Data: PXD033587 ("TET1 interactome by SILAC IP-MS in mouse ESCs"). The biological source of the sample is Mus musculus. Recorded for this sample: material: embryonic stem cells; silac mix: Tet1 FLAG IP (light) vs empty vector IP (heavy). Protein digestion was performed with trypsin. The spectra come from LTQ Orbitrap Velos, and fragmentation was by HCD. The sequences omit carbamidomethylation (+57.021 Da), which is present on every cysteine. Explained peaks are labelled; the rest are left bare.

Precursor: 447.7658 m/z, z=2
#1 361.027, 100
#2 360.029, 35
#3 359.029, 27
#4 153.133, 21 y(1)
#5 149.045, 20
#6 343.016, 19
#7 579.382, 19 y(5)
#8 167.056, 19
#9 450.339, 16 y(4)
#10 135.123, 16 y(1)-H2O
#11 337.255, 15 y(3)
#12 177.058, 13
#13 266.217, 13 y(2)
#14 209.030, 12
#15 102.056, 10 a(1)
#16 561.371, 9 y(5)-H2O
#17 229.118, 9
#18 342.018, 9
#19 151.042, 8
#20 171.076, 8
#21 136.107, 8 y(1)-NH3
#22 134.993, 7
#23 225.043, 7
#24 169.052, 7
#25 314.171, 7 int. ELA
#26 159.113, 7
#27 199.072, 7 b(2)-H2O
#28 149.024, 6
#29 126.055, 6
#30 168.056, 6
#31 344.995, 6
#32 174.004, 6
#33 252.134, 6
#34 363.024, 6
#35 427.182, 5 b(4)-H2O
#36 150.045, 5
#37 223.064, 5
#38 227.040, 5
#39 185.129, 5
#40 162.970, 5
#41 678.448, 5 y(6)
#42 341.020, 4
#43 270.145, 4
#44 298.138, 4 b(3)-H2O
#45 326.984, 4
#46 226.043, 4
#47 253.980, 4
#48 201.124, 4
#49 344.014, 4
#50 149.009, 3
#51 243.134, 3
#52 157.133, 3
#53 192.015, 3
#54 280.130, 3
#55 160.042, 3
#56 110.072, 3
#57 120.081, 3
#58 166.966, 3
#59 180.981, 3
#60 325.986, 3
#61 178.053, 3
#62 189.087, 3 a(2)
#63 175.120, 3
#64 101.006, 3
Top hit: ESVELALK(+6)
Chance of being right: 0.99
Could also be: none in contention
PTMs: a heavy SILAC label on K8; Monoisotopic mass: 893.5165 Da; Mass error: +0.6 ppm; Cleavages seen: 6 of 7; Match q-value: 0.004; Species: Mus musculus